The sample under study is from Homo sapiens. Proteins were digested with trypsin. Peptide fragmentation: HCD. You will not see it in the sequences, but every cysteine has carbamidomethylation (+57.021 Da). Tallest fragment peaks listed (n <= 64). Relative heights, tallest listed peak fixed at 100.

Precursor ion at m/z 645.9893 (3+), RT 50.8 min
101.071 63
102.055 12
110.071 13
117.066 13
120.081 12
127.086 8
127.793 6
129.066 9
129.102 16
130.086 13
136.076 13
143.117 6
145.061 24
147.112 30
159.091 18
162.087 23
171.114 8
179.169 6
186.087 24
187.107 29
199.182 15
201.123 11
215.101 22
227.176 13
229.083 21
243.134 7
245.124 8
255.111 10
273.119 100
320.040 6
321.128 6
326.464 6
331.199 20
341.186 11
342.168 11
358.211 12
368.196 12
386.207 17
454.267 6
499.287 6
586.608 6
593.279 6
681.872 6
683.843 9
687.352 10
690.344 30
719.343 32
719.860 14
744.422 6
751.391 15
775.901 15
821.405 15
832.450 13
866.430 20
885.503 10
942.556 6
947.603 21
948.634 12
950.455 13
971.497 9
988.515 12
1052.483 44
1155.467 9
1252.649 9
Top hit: SGQLIANSIWDSVM(+15.99)RDK (very likely)
Modifications: oxidation on M14 | Precursor mass error: -3.1 ppm | Explained intensity: 42% | Protein: Protein prune homolog 2 (PRUNE2, Q8WUY3) | Protein's organism: Homo sapiens
Identified fragments: 147.112 y1 | 1052.483 y8 | 719.343 y12^2 | 145.061 b2 | 273.119 b3 | 386.207 b4 | 499.287 b5 | 129.102 y1-18 | 130.086 y1-17 | 255.111 b3-18 | 368.196 b4-18 | 117.066 a2 | 245.124 a3 | 358.211 a4 | 101.071 Q immonium | 159.091 W immonium